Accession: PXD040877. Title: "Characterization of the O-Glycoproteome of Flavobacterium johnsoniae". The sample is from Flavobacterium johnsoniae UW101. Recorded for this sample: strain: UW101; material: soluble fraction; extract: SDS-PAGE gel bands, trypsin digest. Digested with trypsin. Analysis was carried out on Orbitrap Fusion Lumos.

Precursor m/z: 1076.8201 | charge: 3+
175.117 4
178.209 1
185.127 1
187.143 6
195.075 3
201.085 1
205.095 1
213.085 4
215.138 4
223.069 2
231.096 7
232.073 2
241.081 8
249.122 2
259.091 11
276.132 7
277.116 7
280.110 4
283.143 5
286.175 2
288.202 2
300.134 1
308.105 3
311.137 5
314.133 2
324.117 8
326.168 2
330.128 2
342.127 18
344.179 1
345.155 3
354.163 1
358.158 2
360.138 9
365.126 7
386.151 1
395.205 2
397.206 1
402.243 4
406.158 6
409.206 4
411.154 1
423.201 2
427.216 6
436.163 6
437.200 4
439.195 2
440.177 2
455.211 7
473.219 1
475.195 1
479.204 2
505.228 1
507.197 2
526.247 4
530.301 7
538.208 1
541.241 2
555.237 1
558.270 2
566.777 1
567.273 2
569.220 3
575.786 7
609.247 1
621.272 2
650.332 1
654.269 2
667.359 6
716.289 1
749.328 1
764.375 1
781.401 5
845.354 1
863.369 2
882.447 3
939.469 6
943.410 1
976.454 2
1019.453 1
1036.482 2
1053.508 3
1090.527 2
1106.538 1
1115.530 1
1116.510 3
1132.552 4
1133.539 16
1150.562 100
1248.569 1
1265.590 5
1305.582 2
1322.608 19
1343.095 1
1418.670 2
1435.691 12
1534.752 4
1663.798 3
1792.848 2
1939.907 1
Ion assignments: 175.117 = y_1 +R, 288.202 = y_2 +I, 402.243 = y_3 +N, 530.301 = y_4 +Q, 667.359 = y_5 +H, 781.401 = y_6 +N, 882.447 = y_7 +T, 939.469 = y_8 +G, 1053.508 = y_9 +N, 1150.562 = y_10 +P, 575.786 = y_10 2+, 1265.590 = y_11 +D, 1322.608 = y_12 +G, 1435.691 = y_13 +L, 1534.752 = y_14 +V, 1663.798 = y_15 +E, 1792.848 = y_16 +E, 1939.907 = y_17 +F, 1343.095 = y_23 2+, 259.091 = b_2 +EE, 360.138 = b_3 +T, 473.219 = b_4 +L, 650.332 = y_5-NH3, 764.375 = y_6-NH3, 1036.482 = y_9-NH3, 1132.552 = y_10-H2O, 1133.539 = y_10-NH3, 566.777 = y_10-H2O 2+, 567.273 = y_10-NH3 2+, 1248.569 = y_11-NH3, 1305.582 = y_12-NH3, 1418.670 = y_13-NH3, 1116.510 = y_19-H2O 2+, 241.081 = b_2-H2O, 342.127 = b_3-H2O, 455.211 = b_4-H2O, 526.247 = b_5-H2O, 231.096 = a_2, 185.127 = int LA, 187.143 = int TL-CO, 205.095 = int FG, 213.085 = int DP, 215.138 = int TL, 232.073 = int AC[Carbamidomethyl], 249.122 = int FE-CO, 276.132 = int FGA, 277.116 = int FE, 280.110 = int C[Carbamidomethyl]F-CO, 283.143 = int FY-CO, 286.175 = int TLA, 308.105 = int C[Carbamidomethyl]F, 311.137 = int FY, 326.168 = int ETL-H2O, 344.179 = int ETL, 345.155 = int LAC[Carbamidomethyl], 358.158 = int EEV, 365.126 = int C[Carbamidomethyl]FG, 406.158 = int FEE, 423.201 = int FGAF, 436.163 = int AC[Carbamidomethyl]FG, 439.195 = int GAFY, 440.177 = int YFE, 505.228 = int FEEV, 569.220 = int YFEE, 621.272 = int PNGTNH
ID: EETLAC[Carbamidomethyl]FGAFYFEEVLGDPNGTNHQNIR, confident
Mods: carbamidomethylation on C6; Calculated mass: 3227.4618 Da; Precursor mass error: -7.2 ppm; Intensity explained: 85%; Bonds covered: 21 of 27; Source protein: HopJ type III effector protein (Fjoh_0589, A5FMF2); Taxon: Flavobacterium johnsoniae